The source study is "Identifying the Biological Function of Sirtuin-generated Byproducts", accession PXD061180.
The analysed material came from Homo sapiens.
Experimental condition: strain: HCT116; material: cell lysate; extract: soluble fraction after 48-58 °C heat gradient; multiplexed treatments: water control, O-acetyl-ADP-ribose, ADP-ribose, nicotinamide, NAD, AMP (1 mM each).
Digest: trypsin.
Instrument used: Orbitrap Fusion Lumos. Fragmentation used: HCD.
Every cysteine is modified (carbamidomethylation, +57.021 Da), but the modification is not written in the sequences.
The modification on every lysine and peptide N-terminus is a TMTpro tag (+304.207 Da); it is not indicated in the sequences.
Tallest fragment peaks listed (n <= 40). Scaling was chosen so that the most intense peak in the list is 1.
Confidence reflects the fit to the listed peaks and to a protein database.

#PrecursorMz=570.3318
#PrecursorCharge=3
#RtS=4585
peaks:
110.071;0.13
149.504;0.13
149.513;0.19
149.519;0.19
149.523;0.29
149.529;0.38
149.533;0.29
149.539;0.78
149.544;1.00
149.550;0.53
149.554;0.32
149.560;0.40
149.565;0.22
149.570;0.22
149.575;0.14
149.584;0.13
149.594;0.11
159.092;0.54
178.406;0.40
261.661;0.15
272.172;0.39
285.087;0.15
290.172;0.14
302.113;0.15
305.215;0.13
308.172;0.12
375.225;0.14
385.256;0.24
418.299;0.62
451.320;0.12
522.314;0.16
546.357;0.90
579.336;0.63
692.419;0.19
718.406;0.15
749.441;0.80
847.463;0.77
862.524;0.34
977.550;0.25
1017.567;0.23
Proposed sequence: LQWDLGLGHLPR - confident
PTMs: only the fixed ones
Elemental formula: C73[13C]7H126N20[15N]2O19
Theoretical neutral mass: 1707.9745 Da
Precursor error: -0.6 ppm
Explained intensity: 53%
Bond coverage: 10 of 11
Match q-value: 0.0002
Protein match: RRP12-like protein (RRP12, Q5JTH9)
Taxon: Homo sapiens
Observed mass: 1707.974 Da
Stretches of unproven order: P11-R12
Identified fragments:
y_2: 272.17
y_3: 385.26
y_4: 522.31
y_4²⁺: 261.66
y_5: 579.34
y_5²⁺: 290.17
y_6: 692.42
y_7: 749.44
y_7²⁺: 375.23
y_8: 862.52
y_9: 977.55
b_1: 418.30
b_2: 546.36
b_4: 847.46
b_6: 1017.57
internal WD: 302.11
internal LGH: 308.17
imm. H: 110.07
imm. W: 159.09
cleaved tag: 305.22